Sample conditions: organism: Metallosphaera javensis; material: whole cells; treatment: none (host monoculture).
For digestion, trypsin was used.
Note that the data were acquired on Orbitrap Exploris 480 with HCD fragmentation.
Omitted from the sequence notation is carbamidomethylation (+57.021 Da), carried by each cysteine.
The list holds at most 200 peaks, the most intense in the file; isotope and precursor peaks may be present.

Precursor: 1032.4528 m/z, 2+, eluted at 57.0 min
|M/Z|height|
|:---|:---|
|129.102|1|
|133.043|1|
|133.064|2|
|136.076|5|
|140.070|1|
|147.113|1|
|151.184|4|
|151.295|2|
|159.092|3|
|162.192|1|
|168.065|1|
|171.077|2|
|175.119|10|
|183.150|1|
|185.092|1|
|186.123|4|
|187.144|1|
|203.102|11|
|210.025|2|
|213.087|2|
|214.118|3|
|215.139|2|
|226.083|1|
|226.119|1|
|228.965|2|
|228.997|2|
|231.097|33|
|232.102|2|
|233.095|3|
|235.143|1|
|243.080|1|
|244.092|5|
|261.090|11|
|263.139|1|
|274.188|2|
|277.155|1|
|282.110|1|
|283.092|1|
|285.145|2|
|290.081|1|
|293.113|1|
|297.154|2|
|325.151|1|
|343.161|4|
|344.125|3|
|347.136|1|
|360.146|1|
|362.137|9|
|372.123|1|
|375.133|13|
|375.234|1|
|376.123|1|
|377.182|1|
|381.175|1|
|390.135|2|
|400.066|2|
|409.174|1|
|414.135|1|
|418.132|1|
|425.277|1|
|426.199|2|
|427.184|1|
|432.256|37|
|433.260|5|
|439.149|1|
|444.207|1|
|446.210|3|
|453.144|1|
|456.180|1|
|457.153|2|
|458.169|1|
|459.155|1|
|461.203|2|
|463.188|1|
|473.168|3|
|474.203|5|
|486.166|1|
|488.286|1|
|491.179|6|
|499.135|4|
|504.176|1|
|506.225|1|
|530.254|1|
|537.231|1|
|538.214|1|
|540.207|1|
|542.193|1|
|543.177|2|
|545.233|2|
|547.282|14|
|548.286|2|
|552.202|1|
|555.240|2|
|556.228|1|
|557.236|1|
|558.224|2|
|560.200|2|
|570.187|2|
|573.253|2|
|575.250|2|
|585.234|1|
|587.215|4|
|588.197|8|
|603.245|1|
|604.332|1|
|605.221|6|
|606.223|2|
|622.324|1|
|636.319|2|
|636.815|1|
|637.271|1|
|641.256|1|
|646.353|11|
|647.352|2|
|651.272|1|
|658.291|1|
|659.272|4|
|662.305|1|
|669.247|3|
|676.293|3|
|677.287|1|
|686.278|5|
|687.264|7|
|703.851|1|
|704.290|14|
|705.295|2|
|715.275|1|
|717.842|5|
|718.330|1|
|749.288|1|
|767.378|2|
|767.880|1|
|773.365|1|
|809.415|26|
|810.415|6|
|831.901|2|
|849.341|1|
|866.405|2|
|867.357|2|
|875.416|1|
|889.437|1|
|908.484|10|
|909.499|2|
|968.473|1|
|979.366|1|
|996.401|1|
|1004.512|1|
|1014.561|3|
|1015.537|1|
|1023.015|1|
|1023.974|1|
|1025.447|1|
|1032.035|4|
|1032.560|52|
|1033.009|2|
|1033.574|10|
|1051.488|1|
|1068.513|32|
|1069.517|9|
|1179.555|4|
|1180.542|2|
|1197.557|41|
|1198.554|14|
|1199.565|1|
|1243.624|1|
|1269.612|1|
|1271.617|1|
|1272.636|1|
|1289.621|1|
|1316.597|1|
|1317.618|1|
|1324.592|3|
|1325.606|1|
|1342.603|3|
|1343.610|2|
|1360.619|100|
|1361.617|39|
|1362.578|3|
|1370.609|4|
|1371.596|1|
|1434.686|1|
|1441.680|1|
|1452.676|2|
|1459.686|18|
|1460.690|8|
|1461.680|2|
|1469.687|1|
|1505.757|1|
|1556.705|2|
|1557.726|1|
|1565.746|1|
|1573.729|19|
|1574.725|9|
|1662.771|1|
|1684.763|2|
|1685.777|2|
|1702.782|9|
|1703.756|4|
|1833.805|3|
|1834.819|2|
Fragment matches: y11 = 1360.619 | y10 = 1197.557 | y11 M+1 = 1361.617 | y4 = 432.256 | b2 = 231.097 | y9 = 1068.513 | y7 = 809.415 | y13 = 1573.729 | y12 = 1459.686 | b6 = 704.290 | y5 = 547.282 | y10 M+1 = 1198.554 | int(MEN) = 375.133 | y6 = 646.353 | int(EM) = 261.090 | a2 = 203.102 | y1 = 175.119 | y8 = 908.484 | y13 M+1 = 1574.725 | y9 M+1 = 1069.517 | b3 = 362.137 | y14 = 1702.782 | b5-17 = 588.197 | y12 M+1 = 1460.690 | b6-17 = 687.264 | b5 = 605.221 | b4 = 491.179 | y7 M+1 = 810.415 | int(EN) = 244.092 | immonium Y = 136.076 | b6-18 = 686.278 | y4 M+1 = 433.260 | int(MENV) = 474.203 | int(ENV) = 343.161 | y10-18 = 1179.555 | b5-18 = 587.215 | int(NV-28) = 186.123 | int(NV) = 214.118 | y15 = 1833.805 | int(EM-28) = 233.095 | b4-18 = 473.168 | y11-18 = 1342.603 | a6 = 676.293 | b3-18 = 344.125 | b6 M+1 = 705.295 | b2 M+1 = 232.102 | y2 = 274.188 | b2-18 = 213.087 | int(EME) = 390.135 | y5 M+1 = 548.286 | b7 = 867.357 | y15 M+1 = 1834.819 | y11-18 M+1 = 1343.610 | b5 M+1 = 606.223 | y14-18 = 1684.763 | y6 M+1 = 647.352 | y14-18 M+1 = 1685.777 | y13-17 = 1556.705 | b7-18 = 849.341 | int(EM-18) = 243.080 | int(EMEN) = 504.176 | a4 = 463.188 | y12-18 = 1441.680 | int(YE) = 293.113 | int(EME-18) = 372.123 | b8 = 996.401 | y3 = 375.234 | y9-17 = 1051.488 | int(EN-18) = 226.083 | int(NVY) = 377.182 | b8-17 = 979.366 | int(ENVY) = 506.225 | int(YEC) = 453.144 | int(ENV-18) = 325.151 | int(VY) = 263.139 | immonium C(cam) = 133.043 | int(EC) = 290.081 | y5-17 = 530.254 | int(VY-28) = 235.143 | y10 M+2 = 1199.565
Best hit: TEMENVYECVYVDGTVR
Estimated confidence: 99%
Mods: only the fixed ones; Matched intensity: 72%; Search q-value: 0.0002; Precursor neutral mass: 2062.891 Da; Order taken from the database: T1-E2